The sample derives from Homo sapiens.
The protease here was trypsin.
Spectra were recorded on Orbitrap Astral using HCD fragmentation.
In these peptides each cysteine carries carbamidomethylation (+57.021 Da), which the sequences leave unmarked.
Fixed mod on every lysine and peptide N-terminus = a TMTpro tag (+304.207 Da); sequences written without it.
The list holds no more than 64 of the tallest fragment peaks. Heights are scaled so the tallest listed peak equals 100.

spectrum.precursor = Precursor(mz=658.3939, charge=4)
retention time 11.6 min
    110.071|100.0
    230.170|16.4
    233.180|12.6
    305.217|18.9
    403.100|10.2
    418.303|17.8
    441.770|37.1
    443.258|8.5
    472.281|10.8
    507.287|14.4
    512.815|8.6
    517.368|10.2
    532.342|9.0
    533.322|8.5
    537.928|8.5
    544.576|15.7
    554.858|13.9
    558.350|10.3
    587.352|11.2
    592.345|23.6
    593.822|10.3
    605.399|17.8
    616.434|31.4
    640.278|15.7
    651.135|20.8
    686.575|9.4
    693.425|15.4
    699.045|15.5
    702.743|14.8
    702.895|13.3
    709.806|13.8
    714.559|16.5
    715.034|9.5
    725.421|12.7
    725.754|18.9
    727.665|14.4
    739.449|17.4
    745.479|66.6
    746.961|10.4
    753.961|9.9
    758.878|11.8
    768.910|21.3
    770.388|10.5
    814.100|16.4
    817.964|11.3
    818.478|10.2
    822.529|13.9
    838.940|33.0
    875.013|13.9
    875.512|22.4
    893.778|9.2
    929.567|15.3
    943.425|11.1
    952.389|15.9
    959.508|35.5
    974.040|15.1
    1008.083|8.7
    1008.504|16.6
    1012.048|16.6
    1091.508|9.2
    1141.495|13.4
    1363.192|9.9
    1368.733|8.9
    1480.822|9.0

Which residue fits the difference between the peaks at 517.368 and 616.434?
A difference of 99.066 is observed; it matches valine (V), residue mass 99.068.

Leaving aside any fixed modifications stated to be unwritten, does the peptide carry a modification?
Modifications to report: none.

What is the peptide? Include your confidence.
- IVVEHIIMKPACPLFVR [high, 99%]

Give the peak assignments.
immonium H 110.071; tag ion 305.217; b1 418.303; b5^2+ 441.770; b2 517.368; b7^2+ 554.858; b3 616.434; b4 745.479; y11^2+ 818.478; y12^2+ 875.013; y12^2+ iso1 875.512; y8 959.508; y14^2+ 1008.083

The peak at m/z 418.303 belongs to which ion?
The ion b1 gives the peak at m/z 418.303; it corresponds to the first residue (I), charge 1+.

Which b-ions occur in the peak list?
b1, b2, b3, b4, b5 and b7.

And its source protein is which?
Transmembrane protein 33 (TMEM33, P57088), residues 213 to 229.